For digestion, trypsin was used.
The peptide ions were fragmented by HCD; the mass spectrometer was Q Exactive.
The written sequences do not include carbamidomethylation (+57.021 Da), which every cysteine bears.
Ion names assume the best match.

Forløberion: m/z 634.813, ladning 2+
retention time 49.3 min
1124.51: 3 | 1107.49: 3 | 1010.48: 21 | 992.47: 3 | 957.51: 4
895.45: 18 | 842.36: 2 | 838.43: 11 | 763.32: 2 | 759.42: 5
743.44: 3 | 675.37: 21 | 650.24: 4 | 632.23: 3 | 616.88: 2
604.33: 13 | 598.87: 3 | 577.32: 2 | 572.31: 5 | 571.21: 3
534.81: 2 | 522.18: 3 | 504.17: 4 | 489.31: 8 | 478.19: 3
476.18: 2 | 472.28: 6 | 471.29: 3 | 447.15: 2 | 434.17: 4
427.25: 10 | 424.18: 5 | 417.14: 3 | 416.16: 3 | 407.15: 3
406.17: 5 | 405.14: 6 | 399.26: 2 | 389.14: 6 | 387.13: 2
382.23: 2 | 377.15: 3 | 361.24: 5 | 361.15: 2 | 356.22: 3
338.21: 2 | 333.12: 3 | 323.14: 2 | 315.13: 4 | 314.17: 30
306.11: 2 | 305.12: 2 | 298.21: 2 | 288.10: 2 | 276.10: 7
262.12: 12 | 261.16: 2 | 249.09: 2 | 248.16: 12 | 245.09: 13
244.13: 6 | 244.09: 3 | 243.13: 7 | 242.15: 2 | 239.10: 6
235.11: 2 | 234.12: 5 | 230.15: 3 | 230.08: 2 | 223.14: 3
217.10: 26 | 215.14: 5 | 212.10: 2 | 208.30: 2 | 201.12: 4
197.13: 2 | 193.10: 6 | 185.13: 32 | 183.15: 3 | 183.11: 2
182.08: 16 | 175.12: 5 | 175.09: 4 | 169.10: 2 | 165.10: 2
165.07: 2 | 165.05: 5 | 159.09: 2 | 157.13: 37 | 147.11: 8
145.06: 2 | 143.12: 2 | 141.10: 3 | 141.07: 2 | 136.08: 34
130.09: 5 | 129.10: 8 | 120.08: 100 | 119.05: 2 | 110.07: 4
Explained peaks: 136.08 = imm Y | 157.13 = a2+ | 182.08 = y1+ | 185.13 = b2+ | 239.10 = y2+ | 288.10 = internal GTM(ox)-H2O | 306.11 = internal GTM(ox) | 314.17 = b3+ | 333.12 = internal M(ox)QG | 338.21 = internal IEL-H2O | 356.22 = internal IEL | 377.15 = internal TM(ox)Q | 399.26 = a4+ | 406.17 = y4-H2O+ | 407.15 = y4-NH3+ | 424.18 = y4+ | 427.25 = b4+ | 434.17 = internal GTM(ox)Q | 571.21 = y5+
Possible sequences:
#1 AIELLGTM(ox)QGGY	0.99
Modifications: oxidation on M8
Intensity explained: 29%
Backbone bonds with an ion: 7 of 11
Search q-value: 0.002
Neutral mass: 1267.611 Da
Cleavage: one end was not made by the enzyme
Order not shown by the fragments: A1-I2, L5-T7, Q9-G10